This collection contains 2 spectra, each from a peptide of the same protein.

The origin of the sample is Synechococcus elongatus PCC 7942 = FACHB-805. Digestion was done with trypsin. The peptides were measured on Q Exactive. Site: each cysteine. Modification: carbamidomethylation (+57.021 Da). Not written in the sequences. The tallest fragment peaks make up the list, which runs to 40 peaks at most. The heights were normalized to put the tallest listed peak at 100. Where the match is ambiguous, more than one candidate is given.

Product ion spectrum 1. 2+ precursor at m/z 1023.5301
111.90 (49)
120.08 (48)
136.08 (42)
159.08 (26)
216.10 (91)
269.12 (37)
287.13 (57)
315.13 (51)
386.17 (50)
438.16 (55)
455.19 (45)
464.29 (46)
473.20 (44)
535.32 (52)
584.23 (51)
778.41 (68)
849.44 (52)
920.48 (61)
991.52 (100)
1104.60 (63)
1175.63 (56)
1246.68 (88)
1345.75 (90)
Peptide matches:
1) SAGAADEVVAAIAAAGGEAFAVK | 99%
Identified fragments:
111.90 (49) "n/a"
120.08 (48) "immonium F"
136.08 (42) "n/a"
159.08 (26) "b2"
216.10 (91) "b3"
269.12 (37) "b4-H2O"
287.13 (57) "b4"
315.13 (51) "internal-GAAD"
386.17 (50) "n/a"
438.16 (55) "n/a"
455.19 (45) "b6-H2O"
464.29 (46) "y4"
473.20 (44) "b6"
535.32 (52) "y5"
584.23 (51) "b7-H2O"
778.41 (68) "y8"
849.44 (52) "y9"
920.48 (61) "y10"
991.52 (100) "y11"
1104.60 (63) "y12"
1175.63 (56) "y13"
1246.68 (88) "y14"
1345.75 (90) "y15"

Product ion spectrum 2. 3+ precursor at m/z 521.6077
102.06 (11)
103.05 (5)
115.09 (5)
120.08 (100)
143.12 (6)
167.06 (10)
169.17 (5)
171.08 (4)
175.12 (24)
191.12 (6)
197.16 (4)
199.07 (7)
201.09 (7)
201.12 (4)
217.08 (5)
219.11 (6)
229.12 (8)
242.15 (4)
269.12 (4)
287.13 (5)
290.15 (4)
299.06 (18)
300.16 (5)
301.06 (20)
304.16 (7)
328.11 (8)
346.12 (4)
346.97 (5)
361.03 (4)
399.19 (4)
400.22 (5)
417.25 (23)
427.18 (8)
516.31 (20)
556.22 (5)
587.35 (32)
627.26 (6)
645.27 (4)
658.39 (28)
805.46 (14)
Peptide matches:
1) ESEVEALFAAVIER | 99%
Identified fragments:
102.06 (11) "a1"
103.05 (5) "n/a"
115.09 (5) "n/a"
120.08 (100) "immonium F"
143.12 (6) "n/a"
167.06 (10) "n/a"
169.17 (5) "n/a"
171.08 (4) "n/a"
175.12 (24) "y1"
191.12 (6) "internal-FA-CO"
197.16 (4) "n/a"
199.07 (7) "b2-H2O"
201.09 (7) "internal-EA"
201.12 (4) "internal-EV-CO"
217.08 (5) "b2"
219.11 (6) "internal-FA"
229.12 (8) "internal-EV"
242.15 (4) "internal-AAV"
269.12 (4) "n/a"
287.13 (5) "y2-NH3"
290.15 (4) "internal-FAA"
299.06 (18) "n/a"
300.16 (5) "internal-VEA"
301.06 (20) "n/a"
304.16 (7) "y2"
328.11 (8) "b3-H2O"
346.12 (4) "b3"
346.97 (5) "n/a"
361.03 (4) "n/a"
399.19 (4) "n/a"
400.22 (5) "y3-NH3"
417.25 (23) "y3"
427.18 (8) "b4-H2O"
516.31 (20) "y4"
556.22 (5) "b5-H2O"
587.35 (32) "y5"
627.26 (6) "b6-H2O"
645.27 (4) "b6"
658.39 (28) "y6"
805.46 (14) "y7"

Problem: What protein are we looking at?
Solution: 3-oxoacyl-[acyl-carrier-protein] reductase (Synpcc7942_0684, Q31QF3).

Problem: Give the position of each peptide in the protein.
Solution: SAGAADEVVAAIAAAGGEAFAVK (42-64), ESEVEALFAAVIER (70-83).

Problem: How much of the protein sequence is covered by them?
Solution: Coverage: 37 of 249 residues, 15%.